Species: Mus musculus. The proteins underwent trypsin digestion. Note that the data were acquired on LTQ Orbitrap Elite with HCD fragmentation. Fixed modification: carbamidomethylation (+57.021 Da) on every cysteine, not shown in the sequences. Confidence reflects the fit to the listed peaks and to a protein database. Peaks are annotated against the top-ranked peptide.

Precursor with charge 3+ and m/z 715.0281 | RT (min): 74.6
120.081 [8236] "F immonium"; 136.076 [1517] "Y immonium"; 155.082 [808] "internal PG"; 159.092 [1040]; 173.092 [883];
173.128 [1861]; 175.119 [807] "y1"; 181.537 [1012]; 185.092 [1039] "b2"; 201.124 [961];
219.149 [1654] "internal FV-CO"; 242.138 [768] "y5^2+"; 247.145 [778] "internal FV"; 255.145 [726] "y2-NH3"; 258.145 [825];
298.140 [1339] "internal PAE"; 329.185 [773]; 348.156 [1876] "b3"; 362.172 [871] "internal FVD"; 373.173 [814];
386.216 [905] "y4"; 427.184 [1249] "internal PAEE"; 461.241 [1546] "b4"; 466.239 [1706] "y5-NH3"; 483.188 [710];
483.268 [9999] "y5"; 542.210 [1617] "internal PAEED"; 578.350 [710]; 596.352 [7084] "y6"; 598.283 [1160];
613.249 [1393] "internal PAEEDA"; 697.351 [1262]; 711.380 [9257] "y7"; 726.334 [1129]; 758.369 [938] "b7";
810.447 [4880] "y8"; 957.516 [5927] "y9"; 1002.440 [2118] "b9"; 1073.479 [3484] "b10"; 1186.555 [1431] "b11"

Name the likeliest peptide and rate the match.
SPYLPAEEDALFVDLPGGPR (prob. 99%)

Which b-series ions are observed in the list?
b2, b3, b4, b7, b9, b10 and b11.

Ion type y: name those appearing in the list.
y1, y4, y5, y6, y7, y8 and y9.

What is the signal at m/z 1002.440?
Identity of m/z 1002.440: b9 - the first 9 residues (SPYLPAEED), charge 1+.